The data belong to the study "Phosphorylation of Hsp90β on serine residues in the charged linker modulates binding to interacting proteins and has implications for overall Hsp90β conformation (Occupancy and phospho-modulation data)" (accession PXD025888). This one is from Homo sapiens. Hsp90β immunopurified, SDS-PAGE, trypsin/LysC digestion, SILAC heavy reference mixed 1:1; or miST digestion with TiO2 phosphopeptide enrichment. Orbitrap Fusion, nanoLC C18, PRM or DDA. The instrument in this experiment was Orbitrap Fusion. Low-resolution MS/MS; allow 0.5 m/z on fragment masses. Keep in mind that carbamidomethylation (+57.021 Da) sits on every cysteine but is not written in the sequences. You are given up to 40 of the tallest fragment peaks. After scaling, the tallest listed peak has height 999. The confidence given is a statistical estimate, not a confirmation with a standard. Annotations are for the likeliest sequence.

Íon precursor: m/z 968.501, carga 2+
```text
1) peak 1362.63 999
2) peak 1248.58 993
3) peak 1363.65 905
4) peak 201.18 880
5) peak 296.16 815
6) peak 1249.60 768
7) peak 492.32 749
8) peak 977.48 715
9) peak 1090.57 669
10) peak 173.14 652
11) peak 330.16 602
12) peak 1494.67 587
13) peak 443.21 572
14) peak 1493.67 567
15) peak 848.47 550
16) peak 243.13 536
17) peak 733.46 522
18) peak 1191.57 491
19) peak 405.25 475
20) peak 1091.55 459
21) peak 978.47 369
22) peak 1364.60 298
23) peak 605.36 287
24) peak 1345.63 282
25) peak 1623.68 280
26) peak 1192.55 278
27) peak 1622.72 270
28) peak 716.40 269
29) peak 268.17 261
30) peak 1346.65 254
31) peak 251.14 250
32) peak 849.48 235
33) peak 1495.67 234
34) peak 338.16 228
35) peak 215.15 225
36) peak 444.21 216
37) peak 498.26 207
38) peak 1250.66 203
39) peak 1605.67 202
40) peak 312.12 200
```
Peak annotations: 173.14 a2, 201.18 b2, 251.14 y2-NH3, 268.17 y2, 296.16 b3-H2O, 405.25 y3, 443.21 b4, 444.21 b4 isotope, 492.32 y4, 605.36 y5, 716.40 y6-NH3, 733.46 y6, 848.47 y7, 849.48 y7 isotope, 977.48 y8, 978.47 y8 isotope, 1090.57 y9, 1091.55 y9 isotope, 1191.57 y10, 1192.55 y10 isotope, 1248.58 y11, 1249.60 y11 isotope, 1345.63 y12-NH3, 1346.65 y12-NH3 isotope, 1362.63 y12, 1363.65 y12 isotope, 1493.67 y13, 1494.67 y13 isotope, 1605.67 y14-NH3, 1622.72 y14, 1623.68 y14 isotope
Peptide matches: {"ISIEMNGTLEDQLSHLK[Label:13C(6)15N(2)]": "firm"}
Modifications: a heavy SILAC label on K17; Elemental formula: C76[13C]6H138N20[15N]2O29S; Calculated monoisotopic mass: 1934.9863 Da; Bonds covered: 14 of 16; Taxon: Homo sapiens; Observed mass: 1934.987 Da